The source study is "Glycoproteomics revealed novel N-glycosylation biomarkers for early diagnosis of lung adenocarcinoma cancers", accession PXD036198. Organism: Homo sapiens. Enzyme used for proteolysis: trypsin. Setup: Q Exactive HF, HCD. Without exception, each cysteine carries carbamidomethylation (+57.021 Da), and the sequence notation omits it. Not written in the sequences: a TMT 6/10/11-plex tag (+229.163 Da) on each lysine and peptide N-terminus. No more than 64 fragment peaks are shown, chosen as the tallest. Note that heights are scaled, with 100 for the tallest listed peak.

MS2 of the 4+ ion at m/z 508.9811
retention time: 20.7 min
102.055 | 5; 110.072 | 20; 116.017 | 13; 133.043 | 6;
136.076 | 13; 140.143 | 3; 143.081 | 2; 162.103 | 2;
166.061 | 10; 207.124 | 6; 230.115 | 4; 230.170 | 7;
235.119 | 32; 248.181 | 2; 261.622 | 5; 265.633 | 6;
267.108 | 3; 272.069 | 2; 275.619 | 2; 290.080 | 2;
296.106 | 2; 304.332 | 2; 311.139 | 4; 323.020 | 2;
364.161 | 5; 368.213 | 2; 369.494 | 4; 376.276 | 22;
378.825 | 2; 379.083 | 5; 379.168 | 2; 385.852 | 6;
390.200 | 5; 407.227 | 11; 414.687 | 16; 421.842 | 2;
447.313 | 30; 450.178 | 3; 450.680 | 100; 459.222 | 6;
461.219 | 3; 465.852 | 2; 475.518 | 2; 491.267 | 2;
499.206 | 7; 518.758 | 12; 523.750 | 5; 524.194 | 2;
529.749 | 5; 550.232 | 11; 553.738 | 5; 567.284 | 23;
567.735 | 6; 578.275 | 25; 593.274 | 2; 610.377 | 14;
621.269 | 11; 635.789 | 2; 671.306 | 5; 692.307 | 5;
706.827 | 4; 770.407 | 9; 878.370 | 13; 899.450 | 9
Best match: unidentified